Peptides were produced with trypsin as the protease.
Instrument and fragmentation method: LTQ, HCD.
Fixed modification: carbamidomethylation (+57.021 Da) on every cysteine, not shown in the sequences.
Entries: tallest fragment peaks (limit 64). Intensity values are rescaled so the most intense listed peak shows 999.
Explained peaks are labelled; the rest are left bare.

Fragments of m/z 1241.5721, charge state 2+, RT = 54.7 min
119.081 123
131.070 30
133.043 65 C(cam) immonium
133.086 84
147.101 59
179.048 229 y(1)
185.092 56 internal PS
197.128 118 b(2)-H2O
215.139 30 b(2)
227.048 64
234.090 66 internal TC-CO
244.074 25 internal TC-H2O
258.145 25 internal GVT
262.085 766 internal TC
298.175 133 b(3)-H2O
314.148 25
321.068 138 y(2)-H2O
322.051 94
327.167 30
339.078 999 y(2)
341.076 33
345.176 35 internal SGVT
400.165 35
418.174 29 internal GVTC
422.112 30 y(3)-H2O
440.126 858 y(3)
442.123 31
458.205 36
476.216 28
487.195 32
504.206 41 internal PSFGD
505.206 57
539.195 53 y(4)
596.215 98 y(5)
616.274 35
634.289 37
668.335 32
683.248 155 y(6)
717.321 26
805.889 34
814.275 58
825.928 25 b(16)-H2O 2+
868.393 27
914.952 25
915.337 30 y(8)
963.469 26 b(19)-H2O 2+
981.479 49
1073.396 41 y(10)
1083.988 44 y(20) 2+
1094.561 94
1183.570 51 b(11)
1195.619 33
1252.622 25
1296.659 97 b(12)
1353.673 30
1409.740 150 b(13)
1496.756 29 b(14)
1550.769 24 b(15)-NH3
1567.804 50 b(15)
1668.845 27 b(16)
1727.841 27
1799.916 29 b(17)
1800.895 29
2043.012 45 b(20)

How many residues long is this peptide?
Residue count: 23.

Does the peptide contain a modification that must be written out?
No modifications to list.

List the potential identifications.
1) LTTPSFGDLNHLISATMSGVTCC (confidence 99%)

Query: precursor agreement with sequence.
The deviation from the calculated m/z of 1241.5742 is -1.7 ppm.